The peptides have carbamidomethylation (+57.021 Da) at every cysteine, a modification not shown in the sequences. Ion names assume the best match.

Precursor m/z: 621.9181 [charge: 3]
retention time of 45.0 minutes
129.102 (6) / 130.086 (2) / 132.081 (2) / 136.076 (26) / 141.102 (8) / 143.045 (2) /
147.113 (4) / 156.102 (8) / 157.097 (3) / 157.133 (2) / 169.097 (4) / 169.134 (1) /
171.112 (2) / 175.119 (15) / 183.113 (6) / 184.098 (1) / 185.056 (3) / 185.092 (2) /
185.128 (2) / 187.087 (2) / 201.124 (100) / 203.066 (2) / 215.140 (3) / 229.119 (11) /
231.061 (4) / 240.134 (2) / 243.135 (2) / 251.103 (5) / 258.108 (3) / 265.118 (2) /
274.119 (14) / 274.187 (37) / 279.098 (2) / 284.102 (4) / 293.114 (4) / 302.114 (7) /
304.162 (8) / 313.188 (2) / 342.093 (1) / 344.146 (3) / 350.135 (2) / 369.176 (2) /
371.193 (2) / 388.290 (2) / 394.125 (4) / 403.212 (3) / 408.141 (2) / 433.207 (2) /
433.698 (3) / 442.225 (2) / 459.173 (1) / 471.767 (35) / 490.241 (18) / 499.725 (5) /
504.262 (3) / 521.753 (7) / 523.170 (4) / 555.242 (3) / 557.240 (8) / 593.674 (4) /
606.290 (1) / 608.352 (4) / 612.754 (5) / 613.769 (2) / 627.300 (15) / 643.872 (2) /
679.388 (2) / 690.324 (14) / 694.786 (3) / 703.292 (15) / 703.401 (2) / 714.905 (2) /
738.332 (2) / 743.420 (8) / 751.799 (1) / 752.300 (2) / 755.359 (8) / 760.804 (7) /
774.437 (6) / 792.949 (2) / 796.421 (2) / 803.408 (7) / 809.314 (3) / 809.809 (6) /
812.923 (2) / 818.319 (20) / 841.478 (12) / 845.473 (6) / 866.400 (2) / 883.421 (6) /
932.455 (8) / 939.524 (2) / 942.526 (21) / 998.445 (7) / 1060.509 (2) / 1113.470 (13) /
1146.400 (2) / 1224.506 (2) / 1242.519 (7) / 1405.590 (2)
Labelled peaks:
136.08: imm Y
175.12: y1
201.12: a2
203.07: internal DD-CO
229.12: b2
231.06: internal DD
251.10: internal DY-CO
265.12: internal YE-CO
279.10: internal DY
293.11: internal YE
304.16: y2
344.15: b3
369.18: y5-H2O^2
394.13: internal DDY
408.14: internal DYE
433.21: y6-H2O^2
433.70: y6-NH3^2
459.17: b4
490.24: y3
499.73: y7^2
523.17: internal DDYE
557.24: y8^2
612.75: y9-H2O^2
627.30: y4
694.79: y10-NH3^2
703.29: y10^2
738.33: y5-NH3
751.80: y11-H2O^2
752.30: y11-NH3^2
755.36: y5
760.80: y11^2
809.31: y12-H2O^2
809.81: y12-NH3^2
818.32: y12^2
883.42: y6
998.45: y7
1113.47: y8
1224.51: y9-H2O
1242.52: y9
1405.59: y10
Putative IDs:
1) DIDDYEDDQQHWER, very high, 99%
Modified residues: none | Calculated mass: 1862.7343 Da | Precursor error: -1.0 ppm | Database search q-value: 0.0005 | Precursor neutral mass: 1862.732 Da | Stretches of unproven order: D1-I2
Probable co-eluting peptide: DWPAAEADLKK [z=2] - y1 147.11, b2 302.11, y3 388.29, y6 703.40, y7 774.44, y8 845.47, y9 942.53

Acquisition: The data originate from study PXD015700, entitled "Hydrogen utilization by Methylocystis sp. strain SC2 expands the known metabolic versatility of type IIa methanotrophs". The sample originates from Methylocystis hydrogenophila. Experimental condition: strain: SC2; material: cells. Digestion enzyme: trypsin. Spectra were acquired on Q Exactive.